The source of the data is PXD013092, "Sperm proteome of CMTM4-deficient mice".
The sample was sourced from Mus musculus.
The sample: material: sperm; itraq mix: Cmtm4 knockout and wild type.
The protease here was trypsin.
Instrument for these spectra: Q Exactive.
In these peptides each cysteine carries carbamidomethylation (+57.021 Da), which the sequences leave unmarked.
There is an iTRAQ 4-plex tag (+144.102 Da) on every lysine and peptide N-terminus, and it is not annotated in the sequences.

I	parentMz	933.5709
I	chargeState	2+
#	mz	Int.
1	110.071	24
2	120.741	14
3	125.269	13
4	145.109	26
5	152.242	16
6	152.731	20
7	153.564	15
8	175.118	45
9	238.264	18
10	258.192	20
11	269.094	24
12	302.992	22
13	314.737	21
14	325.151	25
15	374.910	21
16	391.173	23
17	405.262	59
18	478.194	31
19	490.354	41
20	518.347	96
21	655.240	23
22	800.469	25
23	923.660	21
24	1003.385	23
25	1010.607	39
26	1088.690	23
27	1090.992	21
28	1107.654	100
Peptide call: LFLLQPPLAPSGLSLR
Match probability: 0.90
Modifications: only the fixed ones
Bonds covered: 7 of 15
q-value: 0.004
Species: Mus musculus
Neutral mass: 1865.127 Da
Fragment assignments: 145.109 is cleaved tag, 175.118 is y1, 258.192 is b1, 405.262 is b2, 490.354 is a3, 518.347 is b3, 800.469 is y8, 1010.607 is y10, 1107.654 is y11